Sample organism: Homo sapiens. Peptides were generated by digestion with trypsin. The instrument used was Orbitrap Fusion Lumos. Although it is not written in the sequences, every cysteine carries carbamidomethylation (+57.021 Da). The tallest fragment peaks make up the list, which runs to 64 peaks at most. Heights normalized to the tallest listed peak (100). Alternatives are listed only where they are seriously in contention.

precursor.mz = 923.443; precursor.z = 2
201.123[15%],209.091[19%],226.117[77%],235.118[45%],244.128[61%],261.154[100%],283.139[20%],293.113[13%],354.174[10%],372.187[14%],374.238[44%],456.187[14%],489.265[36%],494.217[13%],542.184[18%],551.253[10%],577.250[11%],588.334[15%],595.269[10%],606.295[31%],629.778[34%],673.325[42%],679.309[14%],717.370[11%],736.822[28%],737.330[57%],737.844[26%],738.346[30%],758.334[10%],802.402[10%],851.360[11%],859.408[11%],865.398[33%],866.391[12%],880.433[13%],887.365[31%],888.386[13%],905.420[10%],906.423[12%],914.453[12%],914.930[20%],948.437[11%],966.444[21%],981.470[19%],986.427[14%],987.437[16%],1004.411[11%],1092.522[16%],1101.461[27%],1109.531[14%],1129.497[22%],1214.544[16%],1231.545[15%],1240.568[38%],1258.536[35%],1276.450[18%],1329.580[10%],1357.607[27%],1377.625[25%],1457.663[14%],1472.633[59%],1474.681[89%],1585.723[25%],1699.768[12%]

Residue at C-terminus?
That is lysine (K).

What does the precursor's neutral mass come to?
The m/z less the proton mass (1.00728), all multiplied by 2, is 1844.871 Da.

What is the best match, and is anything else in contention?
AGDKPHMQTYEVDLNK (very high, 99%)

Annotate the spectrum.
[(261.154, "y2+"), (374.238, "y3+"), (489.265, "y4+"), (588.334, "y5+"), (717.370, "y6+"), (880.433, "y7+"), (981.470, "y8+"), (1109.531, "y9+"), (1240.568, "y10+"), (1377.625, "y11+"), (1474.681, "y12+"), (737.844, "y12++"), (859.408, "y14++"), (372.187, "b4+"), (606.295, "b6+"), (737.330, "b7+"), (865.398, "b8+"), (966.444, "b9+"), (1129.497, "b10+"), (1258.536, "b11+"), (629.778, "b11++"), (1357.607, "b12+"), (679.309, "b12++"), (1472.633, "b13+"), (736.822, "b13++"), (1585.723, "b14+"), (1699.768, "b15+"), (244.128, "y2-NH3+"), (1092.522, "y9-NH3+"), (1457.663, "y12-NH3+"), (354.174, "b4-H2O+"), (948.437, "b9-H2O+"), (914.453, "precursor-H2O++"), (914.930, "precursor-NH3++"), (235.118, "int(PH)"), (293.113, "int(YE)"), (494.217, "int(PHMQ)"), (738.346, "y12++ M+1")]

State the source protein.
Succinate dehydrogenase [ubiquinone] iron-sulfur subunit, mitochondrial (SDHB, P21912), residues 52 to 67.

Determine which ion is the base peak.
The ion y2+ accounts for m/z 261.154: the last 2 residues (NK), charge 1+.